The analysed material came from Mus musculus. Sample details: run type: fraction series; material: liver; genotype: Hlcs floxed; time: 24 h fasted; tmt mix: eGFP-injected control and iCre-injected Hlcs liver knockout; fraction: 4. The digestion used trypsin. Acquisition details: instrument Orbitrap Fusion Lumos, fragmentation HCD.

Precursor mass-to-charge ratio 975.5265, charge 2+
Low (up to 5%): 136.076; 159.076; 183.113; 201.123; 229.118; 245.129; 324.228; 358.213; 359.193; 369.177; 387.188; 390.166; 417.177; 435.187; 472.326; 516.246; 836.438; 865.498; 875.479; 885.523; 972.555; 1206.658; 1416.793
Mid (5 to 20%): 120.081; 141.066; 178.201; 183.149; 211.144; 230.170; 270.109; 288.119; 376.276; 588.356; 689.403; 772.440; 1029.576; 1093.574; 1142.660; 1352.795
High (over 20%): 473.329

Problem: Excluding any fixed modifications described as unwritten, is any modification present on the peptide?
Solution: Yep: oxidation on M12 and a TMT 6/10/11-plex tag on K16.

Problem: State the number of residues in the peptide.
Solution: Its length is 16 residues.

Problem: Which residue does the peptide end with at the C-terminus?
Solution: Lysine [K].

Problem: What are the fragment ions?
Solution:
376.28,y1 +K[+229.1629]
473.33,y2 +P
588.36,y3 +D
689.40,y4 +T
836.44,y5 +M[+15.9949]
1093.57,y8 +GSL
1206.66,y9 +L
1416.79,y11 +PI
159.08,b2 +GT
288.12,b3 +E
387.19,b4 +V
772.44,y5-CH4SO
885.52,y6-CH4SO
972.56,y7-CH4SO
1029.58,y8-CH4SO
1142.66,y9-CH4SO
1352.80,y11-CH4SO
141.07,b2-H2O
270.11,b3-H2O
369.18,b4-H2O
516.25,b5-H2O
359.19,a4
183.11,int SL-H2O
183.15,int PI-CO
201.12,int SL
211.14,int PI
229.12,int EV
245.13,int FP
324.23,int PIL
358.21,int FPI
120.08,immonium F
230.17,whole tag

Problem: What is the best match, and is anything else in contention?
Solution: GTEVFPILGSLM[+15.9949]TDPK[+229.1629] 0.99

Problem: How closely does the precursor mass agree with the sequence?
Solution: The mass error is +0.1 ppm, as the calculated m/z is 975.5264.

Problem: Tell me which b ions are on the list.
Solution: b2, b3 and b4.

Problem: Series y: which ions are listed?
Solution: y1, y2, y3, y4, y5, y8, y9 and y11.

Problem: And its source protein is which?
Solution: Cytochrome P450 2A12 (Cyp2a12, P56593), residues 386 to 401.